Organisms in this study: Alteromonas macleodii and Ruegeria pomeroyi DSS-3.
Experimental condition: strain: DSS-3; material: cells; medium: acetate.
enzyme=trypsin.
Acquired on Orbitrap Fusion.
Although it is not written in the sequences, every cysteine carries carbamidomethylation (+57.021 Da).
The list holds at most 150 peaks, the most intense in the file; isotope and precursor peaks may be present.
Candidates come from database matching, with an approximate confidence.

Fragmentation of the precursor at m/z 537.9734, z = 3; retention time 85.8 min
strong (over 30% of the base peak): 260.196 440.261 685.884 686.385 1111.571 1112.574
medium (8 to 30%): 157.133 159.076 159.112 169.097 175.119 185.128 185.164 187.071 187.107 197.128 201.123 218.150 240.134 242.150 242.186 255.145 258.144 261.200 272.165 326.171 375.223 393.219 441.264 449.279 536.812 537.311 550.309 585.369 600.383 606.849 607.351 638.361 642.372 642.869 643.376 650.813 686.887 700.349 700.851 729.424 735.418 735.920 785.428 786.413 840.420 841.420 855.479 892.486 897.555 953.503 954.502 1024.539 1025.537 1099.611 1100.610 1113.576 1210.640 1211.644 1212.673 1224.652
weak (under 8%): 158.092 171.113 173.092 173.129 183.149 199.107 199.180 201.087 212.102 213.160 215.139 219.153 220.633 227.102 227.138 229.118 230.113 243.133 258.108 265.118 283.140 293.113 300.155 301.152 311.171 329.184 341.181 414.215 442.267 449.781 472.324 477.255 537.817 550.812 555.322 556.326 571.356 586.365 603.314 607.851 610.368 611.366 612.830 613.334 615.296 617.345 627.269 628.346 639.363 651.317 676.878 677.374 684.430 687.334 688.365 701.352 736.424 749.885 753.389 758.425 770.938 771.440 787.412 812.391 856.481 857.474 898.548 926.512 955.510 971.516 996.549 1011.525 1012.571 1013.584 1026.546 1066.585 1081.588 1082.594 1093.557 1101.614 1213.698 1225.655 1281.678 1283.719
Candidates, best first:
1. AAVSALSDGRVPLDIK - 0.99
Modifications: none; Chemical formula: C70H122N20O23; Theoretical neutral mass: 1610.8992 Da; Precursor mass error: -0.5 ppm; Intensity explained: 35%; Bonds covered: 11 of 15; Protein: Arginine--tRNA ligase (argS, Q5LQI6); Residues: 366-381; Organism: Ruegeria pomeroyi
Peaks accounted for: 260.196 y2 | 375.223 y3 | 684.430 y6 | 897.555 y8 | 449.279 y8++ | 1012.571 y9 | 1099.611 y10 | 550.309 y10++ | 606.849 y11++ | 1283.719 y12 | 642.372 y12++ | 685.884 y13++ | 735.418 y14++ | 770.938 y15++ | 242.150 b3 | 329.184 b4 | 242.186 y2-H2O | 1081.588 y10-H2O | 1082.594 y10-NH3 | 676.878 y13-H2O++ | 677.374 y13-NH3++ | 311.171 b4-H2O | 240.134 internal AVS-H2O | 258.144 internal AVS | 326.171 internal PLD | 261.200 y2 iso1 | 449.781 y8++ iso1 | 550.812 y10++ iso1 | 607.351 y11++ iso1 | 607.851 y11++ iso2 | 642.869 y12++ iso1 | 643.376 y12++ iso2 | 686.385 y13++ iso1 | 686.887 y13++ iso2 | 735.920 y14++ iso1 | 736.424 y14++ iso2 | 771.440 y15++ iso1 | 1100.610 y10 iso1 | 1101.614 y10 iso2